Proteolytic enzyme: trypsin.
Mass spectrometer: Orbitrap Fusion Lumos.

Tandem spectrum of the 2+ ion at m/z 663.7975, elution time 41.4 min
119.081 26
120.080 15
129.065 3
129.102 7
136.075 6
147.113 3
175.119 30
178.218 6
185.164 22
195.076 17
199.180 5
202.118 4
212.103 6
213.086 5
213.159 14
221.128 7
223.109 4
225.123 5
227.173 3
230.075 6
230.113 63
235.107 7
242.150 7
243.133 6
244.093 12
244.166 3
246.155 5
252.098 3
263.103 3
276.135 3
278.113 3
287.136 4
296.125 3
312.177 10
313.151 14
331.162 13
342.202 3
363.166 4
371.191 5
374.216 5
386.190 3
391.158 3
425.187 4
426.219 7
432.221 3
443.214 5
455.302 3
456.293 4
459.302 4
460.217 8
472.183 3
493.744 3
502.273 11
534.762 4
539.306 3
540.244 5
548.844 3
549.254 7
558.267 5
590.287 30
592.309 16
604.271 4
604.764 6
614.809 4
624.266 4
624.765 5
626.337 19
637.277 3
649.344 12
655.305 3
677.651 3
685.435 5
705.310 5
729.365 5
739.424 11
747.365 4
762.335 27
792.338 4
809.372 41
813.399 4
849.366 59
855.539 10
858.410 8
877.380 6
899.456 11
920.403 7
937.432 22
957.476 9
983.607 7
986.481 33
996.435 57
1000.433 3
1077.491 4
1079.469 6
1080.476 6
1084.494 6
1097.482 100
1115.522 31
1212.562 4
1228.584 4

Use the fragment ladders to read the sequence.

A precursor at m/z 663.7975 with charge 2+ means a neutral mass of 1325.580 Da.

y series (read from the C-terminus; start 19.018, water plus a proton):
y1 175.119: +156.101 = R
y2 312.177: +137.058 = H
y3 443.214: +131.037 = M
y4 590.287: +147.073 = F
y5 705.310: +115.023 = D
y6 762.335: +57.025 = G
y7 849.366: +87.031 = S
y8 996.435: +147.069 = F
y9 1097.482: +101.047 = T
Mass difference, last y ion to MH+: 229.11 = possibly Q + T (order not shown)

With a proton (1.007) as the starting point, the b ladder from the N-terminus reads:
b2 230.113: +229.106 = possibly Q + T (order not shown)
b3 331.162: +101.049 = T

Putting the steps together: <229.106>TFSGDFMHR. This is not a full sequence.

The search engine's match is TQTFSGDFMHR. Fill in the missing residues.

229.106 = TQ (calculated 229.106)
Total: 1325.582 Da calculated, 1325.580 Da from the precursor.

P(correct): 99%
Annotation: 175.12 [y1], 312.18 [y2], 443.21 [y3], 590.29 [y4], 705.31 [y5], 762.34 [y6], 849.37 [y7], 425.19 [y7^2+], 996.44 [y8], 1097.48 [y9], 230.11 [b2], 331.16 [b3], 1079.47 [y9-18], 540.24 [y9-18^2+], 604.76 [y10-17^2+], 212.10 [b2-18], 213.09 [b2-17], 313.15 [b3-18], 460.22 [b4-18], 604.27 [b6-18], 202.12 [a2], 235.11 [FS internal], 263.10 [DF internal], 120.08 [F immonium], 1080.48 [y9-18 M+1]
Looks chimeric with: GADFQC[+57.0215]FQQAR/2 at m/z 664.29, with 129.07 [b2], 244.09 [b3], 246.16 [y2], 374.22 [y3], 391.16 [b4], 502.27 [y4], 649.34 [y5], 809.37 [y6], 937.43 [y7], 1084.49 [y8]